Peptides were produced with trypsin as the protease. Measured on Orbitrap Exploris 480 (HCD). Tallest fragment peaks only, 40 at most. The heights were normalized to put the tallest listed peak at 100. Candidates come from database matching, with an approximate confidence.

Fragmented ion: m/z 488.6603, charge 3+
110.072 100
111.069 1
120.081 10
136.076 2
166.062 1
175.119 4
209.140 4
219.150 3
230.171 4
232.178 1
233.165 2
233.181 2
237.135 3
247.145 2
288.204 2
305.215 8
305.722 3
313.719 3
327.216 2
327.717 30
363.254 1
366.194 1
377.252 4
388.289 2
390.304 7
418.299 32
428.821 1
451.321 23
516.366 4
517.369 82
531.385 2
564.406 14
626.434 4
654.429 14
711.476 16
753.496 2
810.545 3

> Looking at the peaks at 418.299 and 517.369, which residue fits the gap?
Here the gap is 99.070, a match for valine (V) with its residue mass of 99.068.

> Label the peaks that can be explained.
451.321: y1 +K(tmtpro) | 564.406: y2 +I | 711.476: y3 +F | 810.545: y4 +V | 418.299: b1 +(tmtpro)-L | 517.369: b2 +V | 654.429: b3 +H | 327.717: b3^2 | 753.496: b4 +V | 377.252: b4^2 | 390.304: a1 | 626.434: a3 | 209.140: int(VH-28) | 219.150: int(VF-28) | 237.135: int(VH) | 247.145: int(VF) | 110.072: immonium H | 120.081: immonium F | 305.215: cleaved tag

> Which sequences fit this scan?
(tmtpro)-LVHVFIK(tmtpro) (confidence 99%)

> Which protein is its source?
E3 ubiquitin-protein ligase RNF213 (Rnf213, E9Q555), residues 1583 to 1589.

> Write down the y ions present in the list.
y1, y2, y3 and y4.

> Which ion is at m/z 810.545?
What appears at m/z 810.545 is y4, namely the last 4 residues (VFIK), charge 1+.

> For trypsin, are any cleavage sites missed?
None were missed.